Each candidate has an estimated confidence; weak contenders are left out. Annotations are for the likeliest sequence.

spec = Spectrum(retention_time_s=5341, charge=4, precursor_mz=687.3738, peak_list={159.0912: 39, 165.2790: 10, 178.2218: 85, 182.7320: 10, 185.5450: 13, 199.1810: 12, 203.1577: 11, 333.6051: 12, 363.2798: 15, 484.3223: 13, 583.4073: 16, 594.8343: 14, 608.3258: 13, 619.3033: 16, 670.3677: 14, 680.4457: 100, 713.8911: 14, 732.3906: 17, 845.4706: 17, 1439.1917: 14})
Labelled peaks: y6+ 680.4457, imm W 159.0912, b11++ 670.3677, b12++ 713.8911, y4+ 484.3223, a2+ 199.1810
Match: LLK[GG]SAHYIELGSYQYWPVLVPR (low, 60%)

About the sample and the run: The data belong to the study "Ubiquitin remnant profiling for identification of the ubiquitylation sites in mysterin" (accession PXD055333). The sample material stems from Homo sapiens. Sample details: strain: HEK293T; material: cells; extract: K-ε-GG ubiquitin remnant peptide enrichment. Digestion of the proteins employed trypsin. The instrument in this experiment was Orbitrap Fusion Lumos; ions were fragmented by HCD.